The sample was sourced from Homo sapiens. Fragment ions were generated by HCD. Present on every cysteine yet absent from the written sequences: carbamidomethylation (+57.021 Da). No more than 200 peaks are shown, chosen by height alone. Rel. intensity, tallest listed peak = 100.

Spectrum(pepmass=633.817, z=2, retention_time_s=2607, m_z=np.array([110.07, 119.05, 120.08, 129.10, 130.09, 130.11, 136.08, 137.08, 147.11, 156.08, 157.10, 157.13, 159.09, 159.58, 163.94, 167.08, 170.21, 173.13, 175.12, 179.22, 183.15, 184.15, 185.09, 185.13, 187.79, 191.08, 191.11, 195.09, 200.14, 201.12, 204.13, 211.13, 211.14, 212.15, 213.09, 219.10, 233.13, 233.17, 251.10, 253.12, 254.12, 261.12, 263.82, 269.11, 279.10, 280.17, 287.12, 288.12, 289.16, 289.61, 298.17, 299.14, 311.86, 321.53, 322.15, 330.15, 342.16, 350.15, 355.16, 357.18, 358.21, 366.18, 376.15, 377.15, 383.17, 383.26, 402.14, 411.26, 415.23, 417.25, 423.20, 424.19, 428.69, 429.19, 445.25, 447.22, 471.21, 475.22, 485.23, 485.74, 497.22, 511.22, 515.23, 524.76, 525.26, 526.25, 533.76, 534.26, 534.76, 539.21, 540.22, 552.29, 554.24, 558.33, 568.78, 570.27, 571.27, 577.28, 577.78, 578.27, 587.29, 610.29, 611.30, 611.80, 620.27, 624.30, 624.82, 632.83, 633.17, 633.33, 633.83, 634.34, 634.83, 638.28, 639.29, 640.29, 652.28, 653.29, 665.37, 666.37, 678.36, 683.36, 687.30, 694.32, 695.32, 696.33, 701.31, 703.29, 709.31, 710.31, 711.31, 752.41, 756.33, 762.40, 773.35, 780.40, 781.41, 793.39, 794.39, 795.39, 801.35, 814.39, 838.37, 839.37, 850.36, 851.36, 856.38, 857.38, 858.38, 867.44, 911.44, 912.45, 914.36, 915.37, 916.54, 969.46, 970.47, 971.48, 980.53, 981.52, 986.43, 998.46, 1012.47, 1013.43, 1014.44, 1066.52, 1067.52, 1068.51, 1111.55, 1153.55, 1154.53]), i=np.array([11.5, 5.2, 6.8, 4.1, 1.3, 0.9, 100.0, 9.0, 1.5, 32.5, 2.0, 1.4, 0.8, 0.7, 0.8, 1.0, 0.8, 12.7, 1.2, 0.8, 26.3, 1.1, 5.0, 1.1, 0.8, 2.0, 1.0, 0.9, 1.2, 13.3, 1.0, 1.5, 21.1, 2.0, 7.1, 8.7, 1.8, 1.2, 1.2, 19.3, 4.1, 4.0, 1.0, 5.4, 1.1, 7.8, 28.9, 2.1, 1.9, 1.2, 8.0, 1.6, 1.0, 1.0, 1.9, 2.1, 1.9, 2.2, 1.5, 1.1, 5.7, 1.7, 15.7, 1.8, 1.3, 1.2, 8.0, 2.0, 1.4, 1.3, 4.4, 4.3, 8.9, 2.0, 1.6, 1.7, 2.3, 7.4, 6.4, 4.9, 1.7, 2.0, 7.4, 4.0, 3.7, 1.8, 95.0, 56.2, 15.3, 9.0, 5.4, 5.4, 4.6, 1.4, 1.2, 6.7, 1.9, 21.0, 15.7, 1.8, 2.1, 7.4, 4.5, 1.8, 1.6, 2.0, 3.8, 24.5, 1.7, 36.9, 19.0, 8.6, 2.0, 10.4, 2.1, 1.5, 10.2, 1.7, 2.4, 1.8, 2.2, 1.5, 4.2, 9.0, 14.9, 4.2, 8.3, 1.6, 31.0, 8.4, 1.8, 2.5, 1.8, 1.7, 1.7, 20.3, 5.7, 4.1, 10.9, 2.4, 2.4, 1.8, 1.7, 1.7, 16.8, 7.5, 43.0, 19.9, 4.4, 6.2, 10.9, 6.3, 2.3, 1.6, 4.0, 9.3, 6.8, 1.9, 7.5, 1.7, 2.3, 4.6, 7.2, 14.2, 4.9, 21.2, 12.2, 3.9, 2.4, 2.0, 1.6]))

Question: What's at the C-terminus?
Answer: Residue: histidine (H).

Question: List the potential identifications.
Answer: ISPLFGHLDMH
Conf.: confident

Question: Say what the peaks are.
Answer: 156.08 = y1, 287.12 = y2, 402.14 = y3, 515.23 = y4, 652.28 = y5, 709.31 = y6, 355.16 = y6 2+, 856.38 = y7, 428.69 = y7 2+, 969.46 = y8, 485.23 = y8 2+, 1066.52 = y9, 533.76 = y9 2+, 1153.55 = y10, 577.28 = y10 2+, 201.12 = b2, 298.17 = b3, 411.26 = b4, 558.33 = b5, 752.41 = b7, 1111.55 = b10, 269.11 = y2-H2O, 497.22 = y4-H2O, 838.37 = y7-H2O, 524.76 = y9-H2O 2+, 280.17 = b3-H2O, 173.13 = a2, 383.26 = a4, 624.82 = precursor-H2O 2+, 157.10 = int(SP-CO), 167.08 = int(SP-H2O), 183.15 = int(PL-CO), 185.09 = int(SP), 195.09 = int(GH), 211.14 = int(PL), 342.16 = int(FGH), 358.21 = int(PLF), 366.18 = int(HLD), 415.23 = int(PLFG), 423.20 = int(GHLD), 445.25 = int(SPLF), 552.29 = int(PLFGH), 665.37 = int(PLFGHL), 110.07 = Imm-H, 120.08 = Imm-F, 184.15 = int(PL-CO) isotope, 212.15 = int(PL) isotope, 288.12 = y2 isotope, 429.19 = y7 2+ isotope, 485.74 = y8 2+ isotope, 525.26 = y9-H2O 2+ isotope, 534.26 = y9 2+ isotope, 534.76 = y9 2+ 2nd isotope, 577.78 = y10 2+ isotope, 653.29 = y5 isotope, 710.31 = y6 isotope, 711.31 = y6 2nd isotope, 857.38 = y7 isotope, 858.38 = y7 2nd isotope, 970.47 = y8 isotope, 1067.52 = y9 isotope

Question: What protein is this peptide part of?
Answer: Branched-chain alpha-ketoacid dehydrogenase kinase (BCKDK, O14874), residues 345 to 355.

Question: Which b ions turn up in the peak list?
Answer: b2, b3, b4, b5, b7 and b10.

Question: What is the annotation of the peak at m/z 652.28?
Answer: Identity of m/z 652.28: y5 - the last 5 residues (HLDMH), charge 1+.